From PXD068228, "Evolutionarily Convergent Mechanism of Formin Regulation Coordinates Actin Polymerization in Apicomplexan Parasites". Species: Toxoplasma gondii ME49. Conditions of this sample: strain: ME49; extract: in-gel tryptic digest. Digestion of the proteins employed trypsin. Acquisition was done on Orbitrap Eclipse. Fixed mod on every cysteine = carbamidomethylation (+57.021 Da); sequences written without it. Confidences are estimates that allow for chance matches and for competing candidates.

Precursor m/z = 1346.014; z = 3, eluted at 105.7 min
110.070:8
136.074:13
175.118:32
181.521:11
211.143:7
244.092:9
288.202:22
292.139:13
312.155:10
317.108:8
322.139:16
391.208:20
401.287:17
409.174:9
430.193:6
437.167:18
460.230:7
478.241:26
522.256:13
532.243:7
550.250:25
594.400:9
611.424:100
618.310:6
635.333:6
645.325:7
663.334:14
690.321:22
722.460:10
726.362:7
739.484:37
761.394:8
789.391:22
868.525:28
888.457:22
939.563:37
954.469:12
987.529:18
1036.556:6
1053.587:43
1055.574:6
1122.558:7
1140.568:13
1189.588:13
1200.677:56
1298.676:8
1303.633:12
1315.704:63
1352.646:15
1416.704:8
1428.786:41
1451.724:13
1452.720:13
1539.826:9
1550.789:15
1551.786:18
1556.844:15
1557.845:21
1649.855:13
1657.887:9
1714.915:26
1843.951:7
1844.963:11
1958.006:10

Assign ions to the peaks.
mz,ion
611.424,y5
1315.704,y11
1200.677,y10
1428.786,y12
739.484,y6
939.563,y8
175.118,y1
868.525,y7
478.241,PGHVS internal
1714.915,y15
550.250,b5
288.202,y2
1557.845,y13 isotope
391.208,PGHV internal
1551.786,b15 isotope
437.167,DTGY internal
401.287,y3
322.139,TGY internal
1550.789,b15
1352.646,b13
1556.844,y13
663.334,b6
292.139,PGH internal
522.256,a5
1452.720,b14 isotope
1140.568,b11
1451.724,b14
136.074,Y immonium
1649.855,b16
954.469,b9
1844.963,y16 isotope
1958.006,y17
312.155,b3-H2O
722.460,y6-NH3
1539.826,y13-NH3
594.400,y5-NH3
244.092,NE internal
1657.887,y14
110.070,H immonium
317.108,SDN internal
1298.676,y11-NH3
1843.951,y16
1122.558,b11-H2O
532.243,b5-H2O
726.362,b14++
645.325,b6-H2O
211.143,IP internal
430.193,SDNI internal

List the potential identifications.
LDTGYIPGHVSPDVVVSDNINEGTQLDFNAEQPLLLR
Chance of being right: 0.99

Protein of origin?
Transmembrane protein (TGRH88_048660, A0A7J6JV76), residues 204 to 240.

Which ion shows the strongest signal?
It is y5 at m/z 611.424: the last 5 residues (PLLLR), charge 1+.